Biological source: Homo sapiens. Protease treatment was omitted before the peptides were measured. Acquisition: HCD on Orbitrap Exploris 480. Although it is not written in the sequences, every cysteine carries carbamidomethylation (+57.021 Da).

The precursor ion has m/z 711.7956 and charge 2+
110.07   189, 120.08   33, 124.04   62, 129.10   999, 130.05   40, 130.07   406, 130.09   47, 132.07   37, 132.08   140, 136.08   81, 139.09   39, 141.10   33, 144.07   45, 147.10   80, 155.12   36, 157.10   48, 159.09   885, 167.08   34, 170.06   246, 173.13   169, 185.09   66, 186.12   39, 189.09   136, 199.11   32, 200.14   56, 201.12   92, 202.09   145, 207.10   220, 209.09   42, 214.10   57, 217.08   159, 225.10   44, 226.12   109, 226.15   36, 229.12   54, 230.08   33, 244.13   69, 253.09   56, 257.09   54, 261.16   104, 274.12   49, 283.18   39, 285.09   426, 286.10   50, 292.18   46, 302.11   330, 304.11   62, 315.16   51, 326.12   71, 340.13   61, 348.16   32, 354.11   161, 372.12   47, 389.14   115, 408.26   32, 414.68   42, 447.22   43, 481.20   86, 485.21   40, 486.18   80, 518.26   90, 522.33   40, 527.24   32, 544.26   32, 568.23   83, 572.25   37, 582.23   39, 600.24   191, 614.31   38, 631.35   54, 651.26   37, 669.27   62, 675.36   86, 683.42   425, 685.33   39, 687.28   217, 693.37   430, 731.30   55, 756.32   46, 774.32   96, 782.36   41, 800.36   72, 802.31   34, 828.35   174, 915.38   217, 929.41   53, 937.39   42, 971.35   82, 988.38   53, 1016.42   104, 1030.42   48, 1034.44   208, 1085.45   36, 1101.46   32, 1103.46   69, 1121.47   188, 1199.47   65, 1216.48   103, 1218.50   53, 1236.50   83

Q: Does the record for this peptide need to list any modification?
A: No modifications to list.

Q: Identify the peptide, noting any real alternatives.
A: WDSPYSHDLDTS (99%)

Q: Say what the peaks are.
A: immonium H 110.07, immonium Y 136.08, immonium W 159.09, y2-H2O 189.09, y2 207.10, a2 274.12, b2 302.11, y3-H2O 304.11, internal SHD 340.13, b3 389.14, internal HDLD 481.20, internal PYSH 485.21, internal PYSHD 600.24, y6-H2O 669.27, y7-H2O 756.32, y7 774.32, y8 937.39, b8 988.38, y9-H2O 1016.42, y9 1034.44, b9 1101.46, y10-H2O 1103.46, y10 1121.47, b10 1216.48, y11-H2O 1218.50, y11 1236.50

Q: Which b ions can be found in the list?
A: b2, b3, b8, b9 and b10.